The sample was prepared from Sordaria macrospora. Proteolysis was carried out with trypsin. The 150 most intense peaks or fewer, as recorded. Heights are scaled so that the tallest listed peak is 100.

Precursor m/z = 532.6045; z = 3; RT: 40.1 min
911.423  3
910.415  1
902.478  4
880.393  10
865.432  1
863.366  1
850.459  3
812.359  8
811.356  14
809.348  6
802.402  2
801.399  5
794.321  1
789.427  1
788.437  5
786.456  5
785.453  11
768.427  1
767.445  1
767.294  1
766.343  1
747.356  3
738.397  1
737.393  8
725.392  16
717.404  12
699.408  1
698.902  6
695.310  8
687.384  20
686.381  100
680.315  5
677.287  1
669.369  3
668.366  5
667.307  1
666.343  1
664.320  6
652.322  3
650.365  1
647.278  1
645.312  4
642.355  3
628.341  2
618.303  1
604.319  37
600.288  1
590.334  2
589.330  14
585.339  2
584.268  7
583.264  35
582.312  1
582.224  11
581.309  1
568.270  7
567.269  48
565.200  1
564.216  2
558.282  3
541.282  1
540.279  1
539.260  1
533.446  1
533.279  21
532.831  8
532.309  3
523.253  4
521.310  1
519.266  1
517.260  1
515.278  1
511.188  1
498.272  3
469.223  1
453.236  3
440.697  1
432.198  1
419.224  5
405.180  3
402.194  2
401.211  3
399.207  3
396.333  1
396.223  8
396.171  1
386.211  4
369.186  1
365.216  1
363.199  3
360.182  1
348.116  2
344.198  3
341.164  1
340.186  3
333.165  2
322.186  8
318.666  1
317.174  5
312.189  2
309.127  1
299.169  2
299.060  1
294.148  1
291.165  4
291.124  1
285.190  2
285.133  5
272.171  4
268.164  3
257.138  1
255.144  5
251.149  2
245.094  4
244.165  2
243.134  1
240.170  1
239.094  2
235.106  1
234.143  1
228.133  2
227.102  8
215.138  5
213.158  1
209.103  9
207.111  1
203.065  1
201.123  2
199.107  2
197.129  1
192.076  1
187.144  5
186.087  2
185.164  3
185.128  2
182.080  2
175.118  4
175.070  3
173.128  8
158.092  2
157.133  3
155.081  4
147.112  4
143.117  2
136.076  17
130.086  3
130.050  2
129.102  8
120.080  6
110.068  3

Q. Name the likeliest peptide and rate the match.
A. AHIM(ox)NPMVPGLQGSK
How sure: 95%
Not ruled out: nothing close

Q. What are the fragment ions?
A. y7 (686.381); b5 (583.264); y7 iso1 (687.384); y6 (589.330); b7 (811.356); y8 (785.453); b2 (209.103); b3 (322.186); b7 iso1 (812.359); internal PGLQ (396.223); y1-H2O (129.102); b5 iso1 (584.268); y8 iso1 (786.456); y4 (419.224); b6 (680.315); y7-H2O (668.366); y3 (291.165); y1 (147.112); internal PGL (268.164); a6 (652.322); y1-NH3 (130.086); y10-H2O++ (498.272); y4-H2O (401.211); b7-CH4SO (747.356); y7-H2O iso1 (669.369); y6 iso1 (590.334); y4-NH3 (402.194); internal GLQ (299.169); internal PGLQGS (540.279); b8 (910.415); b4 (469.223); y5-NH3 (515.278); b7-NH3 (794.321); y8-NH3 (768.427); y8-H2O (767.445); b5-CH4SO (519.266); y2 (234.143); internal PGLQGS iso1 (541.282)
Another precursor seems to contribute: NGHSDAINALAFNPR (3+), giving y1 (175.118); y2 (272.171); y3 (386.211); b5 (511.188); y4 (533.279); b6 (582.224); y5 (604.319); b7 (695.310); y6 (717.404); y7 (788.437); b8 (809.348); b9 (880.393); y8 (902.478)